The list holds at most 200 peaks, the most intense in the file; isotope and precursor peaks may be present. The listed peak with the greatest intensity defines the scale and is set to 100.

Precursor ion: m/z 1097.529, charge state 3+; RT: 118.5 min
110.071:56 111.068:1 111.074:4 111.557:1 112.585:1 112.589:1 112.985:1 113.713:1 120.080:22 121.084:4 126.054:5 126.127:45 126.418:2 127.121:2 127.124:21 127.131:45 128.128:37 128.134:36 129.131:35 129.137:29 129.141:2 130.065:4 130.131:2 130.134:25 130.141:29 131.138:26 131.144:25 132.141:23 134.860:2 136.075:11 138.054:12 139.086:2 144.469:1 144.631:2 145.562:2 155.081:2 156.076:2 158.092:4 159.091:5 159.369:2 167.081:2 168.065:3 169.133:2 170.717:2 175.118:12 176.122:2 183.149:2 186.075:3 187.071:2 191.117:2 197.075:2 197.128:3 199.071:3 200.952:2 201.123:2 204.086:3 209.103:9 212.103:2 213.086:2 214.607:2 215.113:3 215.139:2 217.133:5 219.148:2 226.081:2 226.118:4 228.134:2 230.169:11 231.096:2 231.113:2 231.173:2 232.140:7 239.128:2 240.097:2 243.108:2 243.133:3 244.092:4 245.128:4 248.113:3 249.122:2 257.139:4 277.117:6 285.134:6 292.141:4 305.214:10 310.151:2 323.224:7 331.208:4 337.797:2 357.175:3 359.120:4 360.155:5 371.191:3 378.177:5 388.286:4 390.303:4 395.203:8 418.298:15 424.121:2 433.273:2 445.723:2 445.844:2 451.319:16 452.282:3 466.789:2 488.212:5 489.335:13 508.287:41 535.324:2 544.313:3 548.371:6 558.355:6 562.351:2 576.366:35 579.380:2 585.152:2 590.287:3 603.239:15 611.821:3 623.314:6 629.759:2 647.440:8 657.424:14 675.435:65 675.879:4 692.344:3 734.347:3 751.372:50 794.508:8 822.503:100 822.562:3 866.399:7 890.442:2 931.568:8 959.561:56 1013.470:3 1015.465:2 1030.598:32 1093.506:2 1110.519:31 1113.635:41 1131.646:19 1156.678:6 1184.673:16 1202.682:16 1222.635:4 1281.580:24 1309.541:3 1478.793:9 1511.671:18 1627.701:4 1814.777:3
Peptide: [TMTpro]-LASVFHATAFEWDTEGNPFDQDIYGR
Est. probability: 99%
Molecular formula: C144[13C]7H213N35[15N]2O46
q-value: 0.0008
Order taken from the database: F10-E11, W12-D13, T14-E15, G16-N17
Explained peaks:
110.071	imm(H)
111.074	imm(H) isotope
120.080	imm(F)
121.084	imm(F) isotope
126.127	tag reporter
127.121	tag reporter
127.124	tag reporter
127.131	tag reporter
128.128	tag reporter
128.134	tag reporter
129.131	tag reporter
129.137	tag reporter
129.141	tag reporter
130.131	tag reporter
130.134	tag reporter
130.141	tag reporter
131.138	tag reporter
131.144	tag reporter
132.141	tag reporter
136.075	imm(Y)
158.092	y_1-17
159.091	imm(W)
175.118	y_1
176.122	y_1 isotope
187.071	internal EG
209.103	internal HA
212.103	internal NP
213.086	internal TE-18
215.113	y_2-17
217.133	internal PF-28
231.096	internal TE
232.140	y_2
244.092	internal DQ
245.128	internal PF
249.122	internal FE-28
257.139	internal FH-28
277.117	internal FE
285.134	internal FH
292.141	internal HAT-18
305.214	intact tag
310.151	internal HAT
357.175	internal QDI
359.120	internal DQD
360.155	internal PFD
378.177	y_3-17
390.303	a_1
395.203	y_3
418.298	b_1
488.212	internal PFDQ
489.335	b_2
508.287	y_4
548.371	a_3
558.355	b_3-18
576.366	b_3
603.239	internal PFDQD
623.314	y_5
647.440	a_4
657.424	b_4-18
675.435	b_4
734.347	y_6-17
751.372	y_6
794.508	a_5
822.503	b_5
866.399	y_7
931.568	a_6
959.561	b_6
1013.470	y_8
1030.598	b_7
1110.519	y_9
1113.635	b_8-18
1131.646	b_8
1184.673	b_9-18
1202.682	b_9
1281.580	y_11
1478.793	b_11
1511.671	y_13

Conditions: Sample: Mus musculus. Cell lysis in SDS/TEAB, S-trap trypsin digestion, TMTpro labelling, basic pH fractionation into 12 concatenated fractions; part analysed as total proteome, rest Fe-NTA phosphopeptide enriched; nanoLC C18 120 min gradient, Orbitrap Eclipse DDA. Sample details: material: chondrocytes; extract: total protein (unenriched); fraction: 09. Digestion of the proteins employed trypsin.